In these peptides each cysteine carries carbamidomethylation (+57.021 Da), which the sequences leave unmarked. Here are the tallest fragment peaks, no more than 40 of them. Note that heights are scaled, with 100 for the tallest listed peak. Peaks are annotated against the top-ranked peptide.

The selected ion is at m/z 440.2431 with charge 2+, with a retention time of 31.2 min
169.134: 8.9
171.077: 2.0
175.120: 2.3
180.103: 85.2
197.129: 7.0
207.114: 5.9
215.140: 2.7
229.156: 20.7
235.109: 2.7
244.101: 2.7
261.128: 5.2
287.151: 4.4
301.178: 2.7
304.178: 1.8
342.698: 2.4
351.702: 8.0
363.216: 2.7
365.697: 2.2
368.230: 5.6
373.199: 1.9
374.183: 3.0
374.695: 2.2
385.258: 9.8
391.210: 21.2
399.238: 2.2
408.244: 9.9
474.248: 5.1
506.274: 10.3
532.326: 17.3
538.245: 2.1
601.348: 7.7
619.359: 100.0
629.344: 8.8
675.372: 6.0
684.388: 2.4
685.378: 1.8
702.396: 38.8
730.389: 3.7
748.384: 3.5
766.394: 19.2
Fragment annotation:
229.156 y2 +PI
385.258 y3 +R
532.326 y4 +F
619.359 y5 +S
766.394 y6 +M(ox)
261.128 b2 +LM(ox)
748.384 b6
374.695 b6^2+
368.230 y3-17
601.348 y5-18
301.178 y5-18^2+
702.396 y6-64
197.129 b2-64
684.388 b6-64
408.244 precursor-64^2+
207.114 int SF-28
235.109 int SF
304.178 int FR
373.199 int SFR-18
391.210 int SFR
538.245 int M(ox)SFR
Top candidate: LM(ox)SFRPI
Estimated confidence: 0.99
Modifications: oxidation on M2
Calculated mass: 878.4684 Da
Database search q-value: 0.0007

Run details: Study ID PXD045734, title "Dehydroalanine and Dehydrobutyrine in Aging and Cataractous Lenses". Sample organism: Homo sapiens. Sample details: material: lens fiber cells; extract: urea-insoluble fraction. Proteolysis: trypsin. Peptides were fragmented with HCD and the spectra were recorded on Q Exactive.